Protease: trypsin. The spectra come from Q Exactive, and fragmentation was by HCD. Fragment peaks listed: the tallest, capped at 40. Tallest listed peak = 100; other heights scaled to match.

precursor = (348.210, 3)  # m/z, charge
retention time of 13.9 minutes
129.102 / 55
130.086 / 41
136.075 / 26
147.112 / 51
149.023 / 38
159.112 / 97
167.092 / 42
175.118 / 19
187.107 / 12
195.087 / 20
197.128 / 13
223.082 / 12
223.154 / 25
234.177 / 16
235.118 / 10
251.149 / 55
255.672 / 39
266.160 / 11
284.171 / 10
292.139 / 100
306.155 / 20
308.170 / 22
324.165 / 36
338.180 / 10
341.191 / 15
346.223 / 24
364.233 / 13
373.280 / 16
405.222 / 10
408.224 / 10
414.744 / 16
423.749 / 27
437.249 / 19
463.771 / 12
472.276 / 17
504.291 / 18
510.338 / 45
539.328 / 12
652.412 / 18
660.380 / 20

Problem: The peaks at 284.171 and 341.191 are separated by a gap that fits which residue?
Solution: The interval measures 57.020 and matches glycine (G), residue mass 57.021.

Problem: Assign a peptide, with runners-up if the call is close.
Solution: VPH[Carbamidomethyl]LVVGHK
Posterior probability: 90%

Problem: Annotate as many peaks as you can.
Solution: 129.102 [y1-H2O], 130.086 [y1-NH3], 147.112 [y1], 197.128 [b2], 266.160 [y2-H2O], 284.171 [y2], 324.165 [y3-NH3], 341.191 [y3], 405.222 [int. PH[Carbamidomethyl]L], 423.749 [y7++], 472.276 [y8++], 504.291 [b4], 539.328 [y5], 652.412 [y6], 660.380 [int. PH[Carbamidomethyl]LVVG]

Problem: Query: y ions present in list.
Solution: y1, y2, y3, y5, y6, y7 and y8.

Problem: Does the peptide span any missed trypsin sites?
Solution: None present.